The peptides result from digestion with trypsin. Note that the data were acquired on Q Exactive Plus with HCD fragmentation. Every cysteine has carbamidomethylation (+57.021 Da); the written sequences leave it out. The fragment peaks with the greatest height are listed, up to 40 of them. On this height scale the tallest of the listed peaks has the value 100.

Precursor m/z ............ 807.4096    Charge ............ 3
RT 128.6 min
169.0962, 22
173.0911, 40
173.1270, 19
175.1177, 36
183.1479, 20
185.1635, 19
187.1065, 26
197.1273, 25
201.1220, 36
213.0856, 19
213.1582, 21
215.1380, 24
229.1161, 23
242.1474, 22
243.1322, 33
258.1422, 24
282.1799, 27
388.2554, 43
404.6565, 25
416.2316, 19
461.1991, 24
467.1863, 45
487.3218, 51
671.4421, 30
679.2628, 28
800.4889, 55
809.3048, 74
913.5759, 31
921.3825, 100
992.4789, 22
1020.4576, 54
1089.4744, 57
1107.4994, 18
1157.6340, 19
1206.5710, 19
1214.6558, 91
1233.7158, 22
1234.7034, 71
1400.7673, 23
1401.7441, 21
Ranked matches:
- HDVDPDEIVSVGDEIEALVLQK 0.99
Chemical formula: C105H170N26O39 | Measured neutral mass: 2419.207 Da | Residues whose order the peaks leave open: H1-D4, P5-D6, D13-E14, A17-L18, L20-K22
Fragment assignments: 169.0962 -> internal VS-H2O, 185.1635 -> internal IV-CO, 187.1065 -> internal VS, 213.0856 -> internal DP, 213.1582 -> internal IV, 215.1380 -> internal EI-CO, 242.1474 -> internal LQ, 243.1322 -> internal EI, 258.1422 -> y2-NH3, 388.2554 -> y3, 404.6565 -> b7++, 461.1991 -> b8++, 467.1863 -> b4, 487.3218 -> y4, 671.4421 -> y6, 679.2628 -> b6, 800.4889 -> y7, 913.5759 -> y8, 921.3825 -> b8, 1020.4576 -> b9, 1089.4744 -> b10-H2O, 1107.4994 -> b10, 1157.6340 -> y10, 1206.5710 -> b11, 1214.6558 -> y11, 1400.7673 -> y13